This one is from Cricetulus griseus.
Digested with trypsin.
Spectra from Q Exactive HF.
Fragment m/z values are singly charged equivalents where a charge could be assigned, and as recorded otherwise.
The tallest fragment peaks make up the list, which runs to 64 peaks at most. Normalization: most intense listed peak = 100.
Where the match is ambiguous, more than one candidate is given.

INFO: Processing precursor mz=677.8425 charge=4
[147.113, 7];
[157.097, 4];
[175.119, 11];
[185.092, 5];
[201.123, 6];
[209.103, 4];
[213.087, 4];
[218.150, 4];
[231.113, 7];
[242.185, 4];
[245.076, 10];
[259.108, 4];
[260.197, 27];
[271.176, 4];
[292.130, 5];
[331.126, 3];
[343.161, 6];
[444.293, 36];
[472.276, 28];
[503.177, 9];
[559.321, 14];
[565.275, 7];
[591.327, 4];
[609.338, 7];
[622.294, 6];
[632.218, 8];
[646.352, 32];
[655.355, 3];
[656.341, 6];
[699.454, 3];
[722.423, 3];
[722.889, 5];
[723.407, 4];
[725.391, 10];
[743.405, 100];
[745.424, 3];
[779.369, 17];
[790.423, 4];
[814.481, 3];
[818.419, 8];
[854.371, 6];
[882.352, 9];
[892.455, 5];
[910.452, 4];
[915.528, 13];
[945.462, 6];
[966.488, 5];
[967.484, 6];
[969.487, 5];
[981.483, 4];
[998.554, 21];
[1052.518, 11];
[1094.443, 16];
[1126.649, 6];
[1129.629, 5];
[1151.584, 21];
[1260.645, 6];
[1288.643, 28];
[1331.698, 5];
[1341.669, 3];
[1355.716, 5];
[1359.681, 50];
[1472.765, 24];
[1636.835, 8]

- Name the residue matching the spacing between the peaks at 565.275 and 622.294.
  The difference is 57.019, which corresponds to glycine (G), residue mass 57.021.

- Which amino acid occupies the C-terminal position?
  R, arginine.

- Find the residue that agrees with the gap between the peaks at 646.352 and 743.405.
  Gap of 97.053 observed, consistent with residue mass 97.053 for proline (P).

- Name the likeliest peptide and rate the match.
  1. LQGHEGPVYAVHAIYQSDPSDGVIR (confidence 99%)

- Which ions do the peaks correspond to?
  y(7) 743.41, b(13) 1359.68, y(4) 444.29, y(6) 646.35, b(12) 1288.64, b(14) 1472.77, b(11) 1151.58, y(5) 559.32, b(10) 1052.52, y(1) 175.12, y(7)-H2O 725.39, b(8) 818.42, b(5) 565.28, b(6) 622.29, y(9) 945.46, a(12) 1260.65, int. YQ 292.13, int. PS 185.09, int. HA 209.10, b(9) 981.48, int. GV 157.10, a(8) 790.42, int. DP 213.09, a(3) 271.18, b(13)-H2O 1341.67, int. QSD 331.13

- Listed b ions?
  b5, b6, b8, b9, b10, b11, b12, b13 and b14.

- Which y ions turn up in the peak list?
  y1, y4, y5, y6, y7 and y9.

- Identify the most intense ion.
  Ion: y(7). m/z: 743.405. Corresponds to the last 7 residues (PSDGVIR), charge 1+.